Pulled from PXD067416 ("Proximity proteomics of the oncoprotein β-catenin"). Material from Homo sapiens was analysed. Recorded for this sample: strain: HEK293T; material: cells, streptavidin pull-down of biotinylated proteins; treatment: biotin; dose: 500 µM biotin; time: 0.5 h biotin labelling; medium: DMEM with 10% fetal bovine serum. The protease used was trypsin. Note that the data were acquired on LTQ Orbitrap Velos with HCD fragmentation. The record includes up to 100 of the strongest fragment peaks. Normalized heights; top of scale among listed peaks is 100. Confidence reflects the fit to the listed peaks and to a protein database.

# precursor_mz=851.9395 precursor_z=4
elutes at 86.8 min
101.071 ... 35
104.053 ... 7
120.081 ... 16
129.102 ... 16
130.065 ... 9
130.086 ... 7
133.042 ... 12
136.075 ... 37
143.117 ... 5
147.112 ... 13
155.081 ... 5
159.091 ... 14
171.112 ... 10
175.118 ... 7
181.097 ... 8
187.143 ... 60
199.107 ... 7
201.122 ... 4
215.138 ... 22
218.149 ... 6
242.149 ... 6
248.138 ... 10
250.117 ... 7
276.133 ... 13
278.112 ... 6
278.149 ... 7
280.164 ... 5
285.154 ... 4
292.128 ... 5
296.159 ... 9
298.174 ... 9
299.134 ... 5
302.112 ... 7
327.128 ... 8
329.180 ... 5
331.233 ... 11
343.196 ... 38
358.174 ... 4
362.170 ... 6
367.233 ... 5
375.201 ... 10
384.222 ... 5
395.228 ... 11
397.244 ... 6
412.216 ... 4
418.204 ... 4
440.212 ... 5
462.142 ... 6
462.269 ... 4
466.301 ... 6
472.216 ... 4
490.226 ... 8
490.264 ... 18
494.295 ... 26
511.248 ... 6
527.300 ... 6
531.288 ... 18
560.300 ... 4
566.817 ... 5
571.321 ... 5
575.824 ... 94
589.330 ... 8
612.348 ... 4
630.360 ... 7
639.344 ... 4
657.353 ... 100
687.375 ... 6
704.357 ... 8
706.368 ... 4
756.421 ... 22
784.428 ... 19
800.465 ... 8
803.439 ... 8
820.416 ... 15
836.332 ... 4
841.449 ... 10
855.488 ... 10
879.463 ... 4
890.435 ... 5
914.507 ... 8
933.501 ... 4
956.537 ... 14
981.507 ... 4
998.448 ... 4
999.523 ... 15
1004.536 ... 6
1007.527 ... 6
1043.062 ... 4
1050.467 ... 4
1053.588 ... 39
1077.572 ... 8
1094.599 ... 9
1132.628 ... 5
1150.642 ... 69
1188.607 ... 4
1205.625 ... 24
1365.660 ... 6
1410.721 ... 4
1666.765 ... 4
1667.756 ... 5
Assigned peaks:
- y1 +K, 147.112
- y2 +A, 218.149
- y3 +L, 331.233
- y6 +GGD, 560.300
- y7 +P, 657.353
- y7++, 329.180
- y8 +V, 756.421
- y9 +V, 855.488
- y10 +T, 956.537
- y11 +P, 1053.588
- y11++, 527.300
- y12 +P, 1150.642
- y12++, 575.824
- b2 +TI, 215.138
- b3 +Q, 343.196
- b4 +F, 490.264
- b5 +V, 589.330
- b6 +D, 704.357
- b7 +W, 890.435
- b8 +C(+57.02), 1050.467
- y1-H2O, 129.102
- y1-NH3, 130.086
- y2-NH3, 201.122
- y7-H2O, 639.344
- y12-H2O, 1132.628
- y12-H2O++, 566.817
- b5-H2O, 571.321
- a2, 187.143
- a4, 462.269
- int. GI-CO, 143.117
- int. PG, 155.081
- int. GI, 171.112
- int. PT-H2O, 181.097
- int. PT, 199.107
- int. IQ, 242.149
- int. QF-CO, 248.138
- int. NY-CO, 250.117
- int. QF, 276.133
- int. NY, 278.112
- int. PPT-H2O, 278.149
- int. PTV-H2O, 280.164
- int. GIN, 285.154
- int. YQ, 292.128
- int. PPT, 296.159
- int. PTV, 298.174
- int. DW, 302.112
- int. PGGD, 327.128
- int. FVD, 362.170
- int. QFV, 375.201
- int. VGIN, 384.222
- int. PPTV, 395.228
- int. PTVV, 397.244
- int. PGGDL, 440.212
- int. DWC(+57.02), 462.142
- int. QFVD, 490.226
- int. PPTVV, 494.295
- int. PGGDLA, 511.248
- int. PTGFK, 531.288
- int. PTGFKV, 630.360
- imm Q, 101.071
- imm F, 120.081
- imm C(cam), 133.042
- imm Y, 136.075
- imm W, 159.091
Plausible peptides: {"TIQFVDWC(+57.02)PTGFKVGINYQPPTVVPGGDLAK": "99%"}
Mods: carbamidomethylation on C8 | Monoisotopic mass: 3403.7275 Da | Mass error: +0.4 ppm | Order not shown by the fragments: T1-I2, P9-Q19, G26-D28